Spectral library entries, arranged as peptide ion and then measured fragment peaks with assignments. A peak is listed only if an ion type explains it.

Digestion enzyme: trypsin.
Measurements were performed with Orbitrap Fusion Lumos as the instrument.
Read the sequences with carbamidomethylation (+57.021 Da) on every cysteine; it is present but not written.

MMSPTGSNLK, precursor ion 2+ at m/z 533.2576
934.4652/20 [y(9)]
803.4240/92 [y(8)]
786.3959/4 [y(8)-NH3]
785.4139/28 [y(8)-H2O]
716.3924/100 [y(7)]
699.3643/3 [y(7)-NH3]
698.3782/4 [y(7)-H2O]
619.3395/26 [y(6)]
601.3291/7 [y(6)-H2O]
570.2877/6 [internal-PTGSNL]
518.2929/20 [y(5)]
461.2726/4 [y(4)]
458.7322/2 [y(9)-H2O²⁺]
457.2047/2 [internal-PTGSN]
374.2394/4 [y(3)]
350.1195/12 [b(3)]
263.0878/29 [b(2)]
260.1973/2 [y(2)]
235.0928/52 [a(2)]
228.1337/2 [internal-NL]
219.0795/5 [internal-MS]
199.1074/2 [internal-PT]
185.0918/5 [internal-SP]
181.0968/8 [internal-PT-H2O]
171.1119/2 [internal-PT-CO]
157.0968/6 [internal-SP-CO]
147.1124/6 [y(1)]
130.0857/3 [y(1)-NH3]
129.1019/6 [y(1)-H2O]
104.0527/21 [immonium M]
Chance of being right: 99%

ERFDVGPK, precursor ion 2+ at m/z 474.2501
818.4492/20 [y(7)]
704.3340/86 [b(6)]
686.3176/5 [b(6)-H2O]
676.3391/14 [a(6)]
662.3472/9 [y(6)]
647.3151/12 [b(5)]
548.2450/100 [b(4)]
530.2393/6 [b(4)-H2O]
419.2033/8 [internal-RFD]
400.2543/56 [y(4)]
301.1870/31 [y(3)]
286.1508/4 [b(2)]
269.1245/8 [b(2)-NH3]
244.1650/36 [y(2)]
226.1541/12 [y(2)-H2O]
147.1128/16 [y(1)]
130.0860/6 [y(1)-NH3]
129.1020/21 [y(1)-H2O]
Chance of being right: 99%

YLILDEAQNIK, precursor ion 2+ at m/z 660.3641
1156.6543/5 [y(10)]
1043.5709/53 [y(9)]
1026.5432/3 [y(9)-NH3]
930.4872/78 [y(8)]
913.4614/4 [y(8)-NH3]
817.4041/62 [y(7)]
800.3837/4 [y(7)-NH3]
702.3771/23 [y(6)]
685.3574/2 [y(6)-NH3]
684.3679/3 [y(6)-H2O]
573.3340/18 [y(5)]
502.2987/9 [y(4)]
485.2714/7 [y(4)-NH3]
484.2900/3 [y(4)-H2O]
444.1725/3 [internal-DEAQ]
429.1980/4 [internal-LDEA]
390.2389/13 [b(3)]
374.2394/14 [y(3)]
358.1612/2 [internal-LDE]
357.2126/4 [y(3)-NH3]
356.1903/2 [internal-QNI]
342.2025/3 [internal-ILD]
316.1139/3 [internal-DEA]
277.1542/93 [b(2)]
260.1965/3 [y(2)]
249.1593/100 [a(2)]
245.0759/3 [internal-DE]
243.1084/3 [internal-QN]
227.1753/9 [internal-LI]
201.0867/2 [internal-EA]
200.1033/2 [internal-AQ]
199.1802/18 [internal-LI-CO]
147.1127/5 [y(1)]
136.0756/57 [immonium Y]
130.0864/2 [y(1)-NH3]
129.1024/3 [y(1)-H2O]
Chance of being right: 99%

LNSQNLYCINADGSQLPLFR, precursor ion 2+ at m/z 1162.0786
1880.9272/8 [y(16)]
1653.7994/46 [y(14)]
1330.7052/39 [y(12)]
1217.6241/72 [y(11)]
1200.6079/9 [y(11)-NH3]
1103.5791/24 [y(10)]
1032.5446/27 [y(9)]
917.5186/100 [y(8)]
860.4999/8 [y(7)]
816.3902/5 [b(7)-NH3]
773.4614/7 [y(6)]
670.3517/6 [b(6)]
653.3228/9 [b(6)-NH3]
645.4060/15 [y(5)]
557.2663/12 [b(5)]
540.2401/19 [b(5)-NH3]
532.3229/81 [y(4)]
515.2970/17 [y(4)-NH3]
443.2245/9 [b(4)]
425.2119/5 [b(4)-H2O]
391.1992/5 [internal-NLY]
388.1620/3 [internal-CIN]
356.1922/5 [internal-QNL]
330.1389/16 [internal-NSQ]
322.1864/7 [y(2)]
315.1649/9 [b(3)]
312.1315/5 [internal-NSQ-H2O]
305.1596/5 [y(2)-NH3]
297.1564/4 [b(3)-H2O]
243.1084/5 [internal-QN]
228.1339/19 [b(2)]
216.0973/13 [internal-SQ]
211.1439/4 [internal-LP]
211.1068/3 [b(2)-NH3]
202.0814/3 [internal-NS]
200.1388/6 [a(2)]
175.1186/17 [y(1)]
136.0755/4 [immonium Y]
Chance of being right: 99%